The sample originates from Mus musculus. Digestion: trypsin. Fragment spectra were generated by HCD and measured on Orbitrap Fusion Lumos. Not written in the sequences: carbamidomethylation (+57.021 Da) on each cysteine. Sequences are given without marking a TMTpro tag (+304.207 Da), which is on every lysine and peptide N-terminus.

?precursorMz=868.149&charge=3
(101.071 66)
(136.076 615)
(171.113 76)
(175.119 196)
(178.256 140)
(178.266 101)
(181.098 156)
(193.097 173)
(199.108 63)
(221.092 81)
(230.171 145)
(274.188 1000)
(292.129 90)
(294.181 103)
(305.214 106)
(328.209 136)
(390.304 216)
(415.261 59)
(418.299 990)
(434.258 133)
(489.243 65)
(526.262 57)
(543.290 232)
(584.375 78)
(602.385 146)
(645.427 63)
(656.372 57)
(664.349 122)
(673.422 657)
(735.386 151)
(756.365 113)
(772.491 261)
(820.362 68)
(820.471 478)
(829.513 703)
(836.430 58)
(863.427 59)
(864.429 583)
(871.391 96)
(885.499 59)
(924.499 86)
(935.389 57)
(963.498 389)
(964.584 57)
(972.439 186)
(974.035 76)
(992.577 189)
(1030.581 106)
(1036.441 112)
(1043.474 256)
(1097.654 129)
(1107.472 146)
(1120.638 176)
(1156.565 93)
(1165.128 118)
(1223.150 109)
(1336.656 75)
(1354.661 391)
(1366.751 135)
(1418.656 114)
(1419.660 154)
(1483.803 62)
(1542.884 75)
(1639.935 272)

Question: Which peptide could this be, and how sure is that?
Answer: ETEAEVPPKEEVIPGDVR [very strong, 99%]

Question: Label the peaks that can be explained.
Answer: 175.119: y(1), 274.188: y(2), 543.290: y(5), 656.372: y(6), 1542.884: y(11), 1639.935: y(12), 820.471: y(12)(2+), 434.258: b(1), 664.349: b(3), 735.386: b(4), 864.429: b(5), 963.498: b(6), 924.499: b(11)(2+), 974.035: b(12)(2+), 1030.581: b(13)(2+), 1165.128: b(16)(2+), 526.262: y(5)-17, 836.430: a(5), 294.181: int(VPP), 885.499: int(PPKEE), 305.214: tag ion

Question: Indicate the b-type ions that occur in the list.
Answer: b1, b3, b4, b5, b6, b11, b12, b13 and b16.